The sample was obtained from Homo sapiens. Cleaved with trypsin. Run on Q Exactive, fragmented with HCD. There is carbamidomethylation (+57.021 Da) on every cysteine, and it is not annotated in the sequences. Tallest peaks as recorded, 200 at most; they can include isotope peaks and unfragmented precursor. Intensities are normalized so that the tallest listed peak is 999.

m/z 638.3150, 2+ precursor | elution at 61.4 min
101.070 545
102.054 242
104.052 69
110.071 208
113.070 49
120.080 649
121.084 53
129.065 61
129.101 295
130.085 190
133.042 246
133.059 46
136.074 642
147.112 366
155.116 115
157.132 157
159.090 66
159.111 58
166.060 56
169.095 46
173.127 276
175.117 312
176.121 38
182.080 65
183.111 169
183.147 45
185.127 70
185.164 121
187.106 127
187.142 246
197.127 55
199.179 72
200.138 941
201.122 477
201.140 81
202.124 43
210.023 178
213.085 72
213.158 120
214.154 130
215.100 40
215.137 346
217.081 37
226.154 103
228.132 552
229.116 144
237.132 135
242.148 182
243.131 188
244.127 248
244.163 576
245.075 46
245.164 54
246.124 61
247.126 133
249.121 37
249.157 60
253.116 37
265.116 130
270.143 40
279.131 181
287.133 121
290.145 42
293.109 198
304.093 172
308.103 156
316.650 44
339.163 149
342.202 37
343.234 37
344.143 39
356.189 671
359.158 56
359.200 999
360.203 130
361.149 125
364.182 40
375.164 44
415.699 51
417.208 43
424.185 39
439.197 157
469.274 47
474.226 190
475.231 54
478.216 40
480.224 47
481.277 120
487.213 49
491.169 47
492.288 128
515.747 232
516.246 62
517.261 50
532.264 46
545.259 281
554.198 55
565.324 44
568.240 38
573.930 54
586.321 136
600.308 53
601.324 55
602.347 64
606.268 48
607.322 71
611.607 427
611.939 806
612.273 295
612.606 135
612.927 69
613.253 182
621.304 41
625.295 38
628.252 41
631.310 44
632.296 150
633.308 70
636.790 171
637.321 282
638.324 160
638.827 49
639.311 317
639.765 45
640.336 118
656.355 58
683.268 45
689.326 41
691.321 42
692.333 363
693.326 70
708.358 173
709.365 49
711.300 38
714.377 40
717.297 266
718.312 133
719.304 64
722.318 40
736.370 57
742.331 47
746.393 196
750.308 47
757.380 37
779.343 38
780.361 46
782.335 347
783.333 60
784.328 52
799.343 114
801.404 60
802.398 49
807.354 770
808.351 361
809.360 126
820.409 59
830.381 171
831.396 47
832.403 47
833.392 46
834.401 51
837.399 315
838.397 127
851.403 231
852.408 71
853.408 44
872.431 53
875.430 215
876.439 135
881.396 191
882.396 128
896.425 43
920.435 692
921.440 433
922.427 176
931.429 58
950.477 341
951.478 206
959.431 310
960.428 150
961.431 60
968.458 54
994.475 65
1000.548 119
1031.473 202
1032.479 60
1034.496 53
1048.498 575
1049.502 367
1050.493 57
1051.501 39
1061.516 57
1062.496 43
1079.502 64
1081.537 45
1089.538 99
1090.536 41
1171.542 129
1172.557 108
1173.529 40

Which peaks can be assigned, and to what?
{"175.12": "y1", "359.20": "y3", "474.23": "y4", "545.26": "y5", "692.33": "y6", "807.35": "y7", "920.44": "y8", "1048.50": "y9", "228.13": "b2", "356.19": "b3", "469.27": "b4", "1031.47": "y9-NH3", "515.75": "y9-H2O++", "339.16": "b3-NH3", "200.14": "a2", "101.07": "Q immonium", "120.08": "F immonium", "121.08": "F immonium isotope", "176.12": "y1 isotope", "201.14": "a2 isotope", "360.20": "y3 isotope", "475.23": "y4 isotope", "516.25": "y9-H2O++ isotope", "808.35": "y7 isotope", "809.36": "y7 2nd isotope", "921.44": "y8 isotope", "1032.48": "y9-NH3 isotope", "1049.50": "y9 isotope"}

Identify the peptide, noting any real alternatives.
NLQIDFADPSR [99%]